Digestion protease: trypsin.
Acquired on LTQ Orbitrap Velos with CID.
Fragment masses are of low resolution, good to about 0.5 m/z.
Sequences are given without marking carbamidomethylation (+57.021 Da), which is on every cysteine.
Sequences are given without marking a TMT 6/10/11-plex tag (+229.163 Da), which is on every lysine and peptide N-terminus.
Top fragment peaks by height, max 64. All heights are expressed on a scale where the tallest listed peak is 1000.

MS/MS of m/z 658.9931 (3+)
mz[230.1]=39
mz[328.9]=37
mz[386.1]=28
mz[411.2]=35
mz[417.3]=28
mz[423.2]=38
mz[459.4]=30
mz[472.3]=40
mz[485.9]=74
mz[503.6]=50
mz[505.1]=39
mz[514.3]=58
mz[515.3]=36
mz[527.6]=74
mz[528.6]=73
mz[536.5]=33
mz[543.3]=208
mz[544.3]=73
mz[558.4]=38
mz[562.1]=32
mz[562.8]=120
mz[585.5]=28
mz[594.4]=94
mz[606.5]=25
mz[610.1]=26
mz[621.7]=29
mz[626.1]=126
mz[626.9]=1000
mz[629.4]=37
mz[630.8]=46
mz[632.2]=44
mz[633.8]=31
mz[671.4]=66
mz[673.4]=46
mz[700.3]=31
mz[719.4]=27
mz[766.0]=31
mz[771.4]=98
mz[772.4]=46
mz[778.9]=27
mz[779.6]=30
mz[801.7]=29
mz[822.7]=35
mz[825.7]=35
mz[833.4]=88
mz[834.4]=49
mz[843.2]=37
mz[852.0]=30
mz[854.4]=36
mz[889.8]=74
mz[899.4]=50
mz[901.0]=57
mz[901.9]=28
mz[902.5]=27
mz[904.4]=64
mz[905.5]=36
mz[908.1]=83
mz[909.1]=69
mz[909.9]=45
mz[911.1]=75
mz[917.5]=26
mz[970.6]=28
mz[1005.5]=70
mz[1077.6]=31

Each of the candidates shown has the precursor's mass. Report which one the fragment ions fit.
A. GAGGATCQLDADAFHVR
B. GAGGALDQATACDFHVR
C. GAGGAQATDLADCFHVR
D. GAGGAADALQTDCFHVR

The answer is B, GAGGALDQATACDFHVR. Ion matches (b and y): 6 for A, 14 for B, 10 for C and 7 for D.

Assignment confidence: almost certain
Interpreted peaks:
y3: 411.2
b4: 472.3
b5: 543.3
b5 isotope: 544.3
y4: 558.4
b11-18^2+: 562.8
y10-17^2+: 594.4
y5: 673.4
b7: 771.4
b7 isotope: 772.4
y6: 833.4
y6 isotope: 834.4
b8: 899.4
b16^2+: 901.0
y7: 904.4
y7 isotope: 905.5
b9: 970.6
y8: 1005.5